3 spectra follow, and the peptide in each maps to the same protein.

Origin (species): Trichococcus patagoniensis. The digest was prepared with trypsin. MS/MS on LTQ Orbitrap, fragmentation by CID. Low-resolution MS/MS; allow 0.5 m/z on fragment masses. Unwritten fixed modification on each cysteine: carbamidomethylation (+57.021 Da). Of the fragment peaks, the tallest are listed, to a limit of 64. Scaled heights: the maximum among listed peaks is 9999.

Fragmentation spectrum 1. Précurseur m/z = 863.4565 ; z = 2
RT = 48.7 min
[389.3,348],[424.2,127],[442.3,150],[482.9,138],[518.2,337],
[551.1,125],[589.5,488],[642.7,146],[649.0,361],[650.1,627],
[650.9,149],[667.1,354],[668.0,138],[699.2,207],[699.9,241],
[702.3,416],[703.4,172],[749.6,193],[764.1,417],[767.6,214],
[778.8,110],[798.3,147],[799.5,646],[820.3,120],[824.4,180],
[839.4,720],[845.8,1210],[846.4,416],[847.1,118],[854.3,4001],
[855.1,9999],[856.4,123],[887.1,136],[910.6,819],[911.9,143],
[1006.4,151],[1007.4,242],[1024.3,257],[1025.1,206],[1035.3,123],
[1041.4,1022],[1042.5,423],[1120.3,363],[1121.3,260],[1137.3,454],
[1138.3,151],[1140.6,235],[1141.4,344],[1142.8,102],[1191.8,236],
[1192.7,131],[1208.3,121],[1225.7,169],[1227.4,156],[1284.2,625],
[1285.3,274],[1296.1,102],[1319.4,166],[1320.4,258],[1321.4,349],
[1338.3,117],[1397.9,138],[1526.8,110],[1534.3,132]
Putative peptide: QAELGSVMAHLAETLR [0.99]
Matched peaks:
[389.3,348] y3,[424.2,127] ?,[442.3,150] ?,[482.9,138] ?,[518.2,337] y4,
[551.1,125] ?,[589.5,488] y5,[642.7,146] ?,[649.0,361] ?,[650.1,627] ?,
[650.9,149] ?,[667.1,354] b7-18,[668.0,138] b7-18+i,[699.2,207] ?,[699.9,241] ?,
[702.3,416] y6,[703.4,172] y6+i,[749.6,193] ?,[764.1,417] y14^2,[767.6,214] ?,
[778.8,110] ?,[798.3,147] ?,[799.5,646] y15^2,[820.3,120] ?,[824.4,180] ?,
[839.4,720] y7,[845.8,1210] ?,[846.4,416] ?,[847.1,118] ?,[854.3,4001] parent-18^2,
[855.1,9999] ?,[856.4,123] ?,[887.1,136] ?,[910.6,819] y8,[911.9,143] ?,
[1006.4,151] ?,[1007.4,242] b10-17,[1024.3,257] b10,[1025.1,206] b10+i,[1035.3,123] ?,
[1041.4,1022] y9,[1042.5,423] y9+i,[1120.3,363] ?,[1121.3,260] ?,[1137.3,454] b11,
[1138.3,151] b11+i,[1140.6,235] y10,[1141.4,344] ?,[1142.8,102] ?,[1191.8,236] ?,
[1192.7,131] ?,[1208.3,121] ?,[1225.7,169] ?,[1227.4,156] ?,[1284.2,625] ?,
[1285.3,274] ?,[1296.1,102] ?,[1319.4,166] ?,[1320.4,258] b13-17,[1321.4,349] ?,
[1338.3,117] ?,[1397.9,138] ?,[1526.8,110] ?,[1534.3,132] ?

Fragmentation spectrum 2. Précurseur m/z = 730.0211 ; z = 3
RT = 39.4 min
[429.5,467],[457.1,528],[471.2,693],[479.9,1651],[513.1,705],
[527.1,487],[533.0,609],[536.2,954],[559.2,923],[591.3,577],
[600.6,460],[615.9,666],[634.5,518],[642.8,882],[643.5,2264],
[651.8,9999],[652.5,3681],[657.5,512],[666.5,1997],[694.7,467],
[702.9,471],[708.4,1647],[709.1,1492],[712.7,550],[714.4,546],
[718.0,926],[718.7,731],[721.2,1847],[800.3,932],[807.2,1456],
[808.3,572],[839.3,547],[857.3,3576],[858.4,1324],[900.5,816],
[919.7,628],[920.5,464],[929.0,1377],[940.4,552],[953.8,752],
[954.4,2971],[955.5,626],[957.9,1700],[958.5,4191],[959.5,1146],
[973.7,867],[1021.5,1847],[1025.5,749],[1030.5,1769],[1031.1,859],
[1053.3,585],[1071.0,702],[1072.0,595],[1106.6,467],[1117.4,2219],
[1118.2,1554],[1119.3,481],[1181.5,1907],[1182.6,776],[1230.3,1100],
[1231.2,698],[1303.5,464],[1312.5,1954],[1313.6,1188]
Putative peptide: KLM[Oxidation]GFDVFYLTGSDEHGQK [0.99]
Matched peaks:
[429.5,467] ?,[457.1,528] ?,[471.2,693] ?,[479.9,1651] y9^2,[513.1,705] ?,
[527.1,487] ?,[533.0,609] ?,[536.2,954] y10^2,[559.2,923] b9^2,[591.3,577] ?,
[600.6,460] ?,[615.9,666] b10^2,[634.5,518] ?,[642.8,882] ?,[643.5,2264] ?,
[651.8,9999] ?,[652.5,3681] ?,[657.5,512] ?,[666.5,1997] b11^2,[694.7,467] b12^2,
[702.9,471] ?,[708.4,1647] b6,[709.1,1492] ?,[712.7,550] ?,[714.4,546] ?,
[718.0,926] ?,[718.7,731] ?,[721.2,1847] ?,[800.3,932] y7,[807.2,1456] b7,
[808.3,572] b7+i,[839.3,547] y8-18,[857.3,3576] y8,[858.4,1324] y8+i,[900.5,816] y16^2,
[919.7,628] ?,[920.5,464] ?,[929.0,1377] b16^2,[940.4,552] y9-18,[953.8,752] ?,
[954.4,2971] b8,[955.5,626] b8+i,[957.9,1700] b17^2,[958.5,4191] y9,[959.5,1146] y9+i,
[973.7,867] y17^2,[1021.5,1847] b18^2 or y18-18^2,[1025.5,749] ?,[1030.5,1769] y18^2,[1031.1,859] ?,
[1053.3,585] ?,[1071.0,702] ?,[1072.0,595] ?,[1106.6,467] ?,[1117.4,2219] b9,
[1118.2,1554] b9+i,[1119.3,481] ?,[1181.5,1907] ?,[1182.6,776] ?,[1230.3,1100] b10,
[1231.2,698] b10+i,[1303.5,464] ?,[1312.5,1954] ?,[1313.6,1188] ?

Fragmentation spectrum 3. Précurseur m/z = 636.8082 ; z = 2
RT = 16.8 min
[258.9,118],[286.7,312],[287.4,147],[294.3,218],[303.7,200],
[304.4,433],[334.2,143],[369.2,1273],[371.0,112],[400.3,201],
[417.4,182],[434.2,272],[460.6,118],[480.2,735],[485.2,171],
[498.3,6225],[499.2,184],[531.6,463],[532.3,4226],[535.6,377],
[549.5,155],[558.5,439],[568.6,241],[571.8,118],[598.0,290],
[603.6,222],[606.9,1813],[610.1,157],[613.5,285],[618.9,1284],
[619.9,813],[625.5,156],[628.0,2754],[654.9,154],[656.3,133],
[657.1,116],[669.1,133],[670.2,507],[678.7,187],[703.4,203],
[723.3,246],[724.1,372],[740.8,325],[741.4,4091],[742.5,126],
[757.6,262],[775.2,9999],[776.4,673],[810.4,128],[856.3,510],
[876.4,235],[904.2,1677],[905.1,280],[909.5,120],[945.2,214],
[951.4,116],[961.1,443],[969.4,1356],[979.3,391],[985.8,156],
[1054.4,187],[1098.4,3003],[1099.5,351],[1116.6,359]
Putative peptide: FRLDAGDEGHR [0.99]
Matched peaks:
[258.9,118] ?,[286.7,312] ?,[287.4,147] ?,[294.3,218] ?,[303.7,200] ?,
[304.4,433] ?,[334.2,143] ?,[369.2,1273] y3,[371.0,112] ?,[400.3,201] b3-17,
[417.4,182] ?,[434.2,272] ?,[460.6,118] ?,[480.2,735] y4-18,[485.2,171] ?,
[498.3,6225] y4,[499.2,184] y4+i,[531.6,463] ?,[532.3,4226] b4,[535.6,377] ?,
[549.5,155] ?,[558.5,439] ?,[568.6,241] ?,[571.8,118] ?,[598.0,290] ?,
[603.6,222] ?,[606.9,1813] ?,[610.1,157] ?,[613.5,285] ?,[618.9,1284] ?,
[619.9,813] ?,[625.5,156] ?,[628.0,2754] parent-18^2,[654.9,154] ?,[656.3,133] ?,
[657.1,116] ?,[669.1,133] ?,[670.2,507] y6,[678.7,187] ?,[703.4,203] ?,
[723.3,246] y7-18,[724.1,372] ?,[740.8,325] ?,[741.4,4091] y7,[742.5,126] y7+i,
[757.6,262] ?,[775.2,9999] b7,[776.4,673] b7+i,[810.4,128] ?,[856.3,510] y8,
[876.4,235] a8,[904.2,1677] b8,[905.1,280] b8+i,[909.5,120] ?,[945.2,214] ?,
[951.4,116] ?,[961.1,443] ?,[969.4,1356] y9,[979.3,391] ?,[985.8,156] ?,
[1054.4,187] ?,[1098.4,3003] b10,[1099.5,351] b10+i,[1116.6,359] ?

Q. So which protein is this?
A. Methionine--tRNA ligase (metG, A0A2T5IPC9).

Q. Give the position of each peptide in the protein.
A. KLMGFDVFYLTGSDEHGQK (40-58), QAELGSVMAHLAETLR (452-467), FRLDAGDEGHR (596-606).

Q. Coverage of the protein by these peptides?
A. 7% of the protein: 46 of 672 residues.